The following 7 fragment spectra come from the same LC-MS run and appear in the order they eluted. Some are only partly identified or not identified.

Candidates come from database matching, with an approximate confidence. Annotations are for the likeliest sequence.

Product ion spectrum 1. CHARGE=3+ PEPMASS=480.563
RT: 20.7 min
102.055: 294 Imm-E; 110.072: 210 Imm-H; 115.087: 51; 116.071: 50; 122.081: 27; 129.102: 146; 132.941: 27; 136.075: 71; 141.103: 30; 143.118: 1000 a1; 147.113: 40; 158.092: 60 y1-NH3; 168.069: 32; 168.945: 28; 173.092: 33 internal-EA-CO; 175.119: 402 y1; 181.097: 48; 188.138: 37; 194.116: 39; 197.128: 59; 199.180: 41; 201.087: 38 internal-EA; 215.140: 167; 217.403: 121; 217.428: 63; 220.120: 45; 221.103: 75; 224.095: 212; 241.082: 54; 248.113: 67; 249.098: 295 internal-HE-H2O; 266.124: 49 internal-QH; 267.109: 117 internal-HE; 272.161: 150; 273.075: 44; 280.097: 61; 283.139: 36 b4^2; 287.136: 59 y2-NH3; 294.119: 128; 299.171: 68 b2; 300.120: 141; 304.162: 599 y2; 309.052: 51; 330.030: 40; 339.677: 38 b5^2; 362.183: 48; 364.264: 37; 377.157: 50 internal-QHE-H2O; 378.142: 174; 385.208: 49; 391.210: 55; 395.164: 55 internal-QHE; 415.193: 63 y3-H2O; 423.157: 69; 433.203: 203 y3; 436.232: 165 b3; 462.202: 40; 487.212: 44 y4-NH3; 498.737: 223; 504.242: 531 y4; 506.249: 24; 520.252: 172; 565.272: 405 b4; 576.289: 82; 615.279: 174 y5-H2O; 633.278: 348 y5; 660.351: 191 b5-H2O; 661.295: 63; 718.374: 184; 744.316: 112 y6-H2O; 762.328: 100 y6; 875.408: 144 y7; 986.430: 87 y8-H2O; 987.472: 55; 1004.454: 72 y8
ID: [Carbamidomethyl]-IQHELEEAEER 35% or [Carbamidomethyl]-LQHELEEAEER 35%

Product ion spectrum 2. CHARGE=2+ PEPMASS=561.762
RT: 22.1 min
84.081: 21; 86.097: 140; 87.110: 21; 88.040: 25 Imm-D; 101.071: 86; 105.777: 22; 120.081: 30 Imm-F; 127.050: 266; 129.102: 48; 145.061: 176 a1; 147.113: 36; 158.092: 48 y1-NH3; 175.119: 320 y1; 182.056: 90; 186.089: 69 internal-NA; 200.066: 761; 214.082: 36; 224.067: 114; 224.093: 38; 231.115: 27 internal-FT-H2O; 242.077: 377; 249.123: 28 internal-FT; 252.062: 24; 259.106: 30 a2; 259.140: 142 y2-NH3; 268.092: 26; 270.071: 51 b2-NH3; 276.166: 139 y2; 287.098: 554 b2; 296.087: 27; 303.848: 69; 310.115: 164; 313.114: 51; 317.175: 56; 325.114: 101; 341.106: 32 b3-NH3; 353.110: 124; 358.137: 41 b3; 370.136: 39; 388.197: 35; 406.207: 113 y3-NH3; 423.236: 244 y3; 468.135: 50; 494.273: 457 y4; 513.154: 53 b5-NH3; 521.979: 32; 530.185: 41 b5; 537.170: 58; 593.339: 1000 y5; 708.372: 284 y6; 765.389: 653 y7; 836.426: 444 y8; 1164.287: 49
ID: [Carbamidomethyl]-DNAGDVAFTR 65%

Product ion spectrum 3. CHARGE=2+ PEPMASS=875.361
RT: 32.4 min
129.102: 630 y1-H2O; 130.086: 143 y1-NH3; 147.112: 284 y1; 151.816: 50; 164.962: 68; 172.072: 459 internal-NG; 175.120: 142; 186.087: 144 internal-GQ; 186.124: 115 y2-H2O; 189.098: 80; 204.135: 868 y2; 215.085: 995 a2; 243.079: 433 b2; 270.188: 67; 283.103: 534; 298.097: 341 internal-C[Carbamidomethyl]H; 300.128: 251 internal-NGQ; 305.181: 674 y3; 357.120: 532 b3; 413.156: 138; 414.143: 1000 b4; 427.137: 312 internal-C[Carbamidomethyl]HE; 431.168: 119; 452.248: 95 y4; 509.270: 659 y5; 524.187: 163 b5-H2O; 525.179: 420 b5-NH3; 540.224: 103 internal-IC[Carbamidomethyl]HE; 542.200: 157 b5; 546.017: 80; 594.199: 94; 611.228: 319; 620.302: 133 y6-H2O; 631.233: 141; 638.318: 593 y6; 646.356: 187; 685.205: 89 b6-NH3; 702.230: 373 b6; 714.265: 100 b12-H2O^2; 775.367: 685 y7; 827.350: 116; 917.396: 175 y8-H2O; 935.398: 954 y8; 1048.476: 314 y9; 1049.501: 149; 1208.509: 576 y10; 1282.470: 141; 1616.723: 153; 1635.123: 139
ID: C[Pyro-carbamidomethyl]VNGQC[Carbamidomethyl]IC[Carbamidomethyl]HEGFTGK 75%

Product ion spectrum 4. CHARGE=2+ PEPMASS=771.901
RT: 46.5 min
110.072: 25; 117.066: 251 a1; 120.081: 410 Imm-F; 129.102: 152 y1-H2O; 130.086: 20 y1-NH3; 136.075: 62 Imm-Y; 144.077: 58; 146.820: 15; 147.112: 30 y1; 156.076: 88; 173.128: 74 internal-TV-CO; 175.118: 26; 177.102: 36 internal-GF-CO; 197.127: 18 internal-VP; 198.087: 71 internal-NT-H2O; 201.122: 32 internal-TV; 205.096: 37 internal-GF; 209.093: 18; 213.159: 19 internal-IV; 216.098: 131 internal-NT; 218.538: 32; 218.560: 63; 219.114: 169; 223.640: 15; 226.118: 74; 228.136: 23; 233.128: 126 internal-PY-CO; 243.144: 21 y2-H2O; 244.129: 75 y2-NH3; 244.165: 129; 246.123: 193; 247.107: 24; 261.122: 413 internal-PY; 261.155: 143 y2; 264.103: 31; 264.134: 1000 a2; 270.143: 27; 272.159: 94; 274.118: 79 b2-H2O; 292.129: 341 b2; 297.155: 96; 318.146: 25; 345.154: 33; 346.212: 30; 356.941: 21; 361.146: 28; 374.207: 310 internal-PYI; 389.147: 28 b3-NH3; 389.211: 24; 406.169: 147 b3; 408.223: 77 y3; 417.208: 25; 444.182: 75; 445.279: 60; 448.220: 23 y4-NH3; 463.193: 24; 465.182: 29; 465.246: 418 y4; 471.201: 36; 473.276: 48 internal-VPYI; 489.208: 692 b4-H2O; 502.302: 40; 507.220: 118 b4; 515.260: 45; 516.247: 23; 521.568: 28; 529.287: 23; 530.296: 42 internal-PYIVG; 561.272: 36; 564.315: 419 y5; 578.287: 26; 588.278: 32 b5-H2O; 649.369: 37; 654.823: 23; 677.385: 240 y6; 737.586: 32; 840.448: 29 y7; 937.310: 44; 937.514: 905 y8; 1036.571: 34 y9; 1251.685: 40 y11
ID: [Carbamidomethyl]-SFNTVPYIVGFNK 75%

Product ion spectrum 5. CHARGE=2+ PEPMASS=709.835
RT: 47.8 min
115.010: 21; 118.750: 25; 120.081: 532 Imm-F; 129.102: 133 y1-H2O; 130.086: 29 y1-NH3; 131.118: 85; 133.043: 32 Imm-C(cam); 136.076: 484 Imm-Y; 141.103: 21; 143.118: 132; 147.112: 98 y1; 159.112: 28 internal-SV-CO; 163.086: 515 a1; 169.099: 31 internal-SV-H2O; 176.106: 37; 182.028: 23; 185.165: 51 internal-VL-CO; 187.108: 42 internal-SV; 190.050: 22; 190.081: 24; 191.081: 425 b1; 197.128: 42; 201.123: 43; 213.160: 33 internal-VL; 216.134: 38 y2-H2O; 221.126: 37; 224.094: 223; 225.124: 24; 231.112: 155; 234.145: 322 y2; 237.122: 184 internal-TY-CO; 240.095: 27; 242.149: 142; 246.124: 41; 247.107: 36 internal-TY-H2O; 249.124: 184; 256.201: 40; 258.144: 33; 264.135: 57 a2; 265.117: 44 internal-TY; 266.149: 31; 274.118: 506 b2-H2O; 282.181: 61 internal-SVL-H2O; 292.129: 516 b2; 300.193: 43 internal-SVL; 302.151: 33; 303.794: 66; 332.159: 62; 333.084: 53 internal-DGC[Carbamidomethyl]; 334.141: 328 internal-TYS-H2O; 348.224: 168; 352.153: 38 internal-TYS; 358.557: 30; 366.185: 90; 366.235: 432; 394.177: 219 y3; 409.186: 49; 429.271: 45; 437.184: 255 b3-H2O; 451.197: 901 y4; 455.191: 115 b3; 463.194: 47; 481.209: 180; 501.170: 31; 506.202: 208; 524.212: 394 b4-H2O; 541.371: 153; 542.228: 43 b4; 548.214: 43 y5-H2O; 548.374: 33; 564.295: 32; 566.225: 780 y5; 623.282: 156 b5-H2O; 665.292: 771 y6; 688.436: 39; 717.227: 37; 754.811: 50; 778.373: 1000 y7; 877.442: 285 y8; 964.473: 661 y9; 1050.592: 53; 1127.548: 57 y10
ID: [Carbamyl]-FTYSVLVDGC[Carbamidomethyl]SK 90%
Share of listed intensity explained: 76% | Residues the ladder does not order: none

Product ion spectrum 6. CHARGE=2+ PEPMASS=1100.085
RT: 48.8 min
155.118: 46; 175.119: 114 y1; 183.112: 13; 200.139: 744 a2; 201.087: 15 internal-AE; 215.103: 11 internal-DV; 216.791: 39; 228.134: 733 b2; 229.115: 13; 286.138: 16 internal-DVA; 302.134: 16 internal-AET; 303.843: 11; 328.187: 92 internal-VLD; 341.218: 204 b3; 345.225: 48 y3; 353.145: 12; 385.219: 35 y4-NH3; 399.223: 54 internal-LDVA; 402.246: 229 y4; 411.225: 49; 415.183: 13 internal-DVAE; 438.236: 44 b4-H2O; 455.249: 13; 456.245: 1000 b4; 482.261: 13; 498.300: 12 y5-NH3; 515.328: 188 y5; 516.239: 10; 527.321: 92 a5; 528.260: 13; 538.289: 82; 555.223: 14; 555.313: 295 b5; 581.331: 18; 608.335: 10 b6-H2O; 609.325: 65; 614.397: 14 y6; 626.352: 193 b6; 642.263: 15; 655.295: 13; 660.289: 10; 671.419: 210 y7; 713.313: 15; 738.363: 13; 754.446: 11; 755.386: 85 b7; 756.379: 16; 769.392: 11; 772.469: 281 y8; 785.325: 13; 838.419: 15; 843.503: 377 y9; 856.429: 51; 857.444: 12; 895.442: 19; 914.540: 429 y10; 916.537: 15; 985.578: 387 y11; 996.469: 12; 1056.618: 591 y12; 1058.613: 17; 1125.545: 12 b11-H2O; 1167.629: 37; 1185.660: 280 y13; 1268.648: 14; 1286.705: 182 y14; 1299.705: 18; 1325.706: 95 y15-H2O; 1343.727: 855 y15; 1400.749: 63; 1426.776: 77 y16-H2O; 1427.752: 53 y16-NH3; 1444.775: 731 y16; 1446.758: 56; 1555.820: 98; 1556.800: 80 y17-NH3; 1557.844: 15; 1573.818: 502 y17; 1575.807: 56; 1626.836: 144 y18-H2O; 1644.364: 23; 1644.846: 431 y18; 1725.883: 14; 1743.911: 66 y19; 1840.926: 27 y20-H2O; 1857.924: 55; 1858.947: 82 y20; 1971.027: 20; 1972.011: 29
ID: [Carbamidomethyl]-AVLDVAETGTEAAAATGVIGGIR 40%

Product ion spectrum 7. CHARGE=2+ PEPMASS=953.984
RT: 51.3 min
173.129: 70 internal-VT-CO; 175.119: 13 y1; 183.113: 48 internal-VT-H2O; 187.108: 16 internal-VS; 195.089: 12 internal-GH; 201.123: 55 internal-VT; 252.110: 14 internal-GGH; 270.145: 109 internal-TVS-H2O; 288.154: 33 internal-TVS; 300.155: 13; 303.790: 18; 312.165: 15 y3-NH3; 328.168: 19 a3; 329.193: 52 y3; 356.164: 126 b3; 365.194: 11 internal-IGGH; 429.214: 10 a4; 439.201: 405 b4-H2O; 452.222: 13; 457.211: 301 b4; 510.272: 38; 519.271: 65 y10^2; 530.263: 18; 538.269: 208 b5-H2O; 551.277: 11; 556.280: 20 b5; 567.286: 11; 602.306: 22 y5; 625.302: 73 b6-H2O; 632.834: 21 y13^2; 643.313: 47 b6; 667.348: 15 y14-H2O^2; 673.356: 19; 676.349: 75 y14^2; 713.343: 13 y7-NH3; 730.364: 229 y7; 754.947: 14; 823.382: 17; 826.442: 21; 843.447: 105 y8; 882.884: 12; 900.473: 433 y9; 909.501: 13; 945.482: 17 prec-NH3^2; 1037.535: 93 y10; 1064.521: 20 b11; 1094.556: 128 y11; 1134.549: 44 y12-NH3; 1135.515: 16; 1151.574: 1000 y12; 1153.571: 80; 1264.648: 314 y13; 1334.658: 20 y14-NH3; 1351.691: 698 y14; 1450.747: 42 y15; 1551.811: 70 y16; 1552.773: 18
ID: C[Pyro-carbamidomethyl]LVTVSIGGHGLGAC[Carbamidomethyl]LGPR 70%

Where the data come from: The sample was prepared from Mus musculus. The sample: strain: C57BL/6; material: knee joint cartilage; health: osteoarthritis (anterior cruciate ligament transection). Protease for the digest: trypsin. What were the spectra measured on? Q Exactive HF.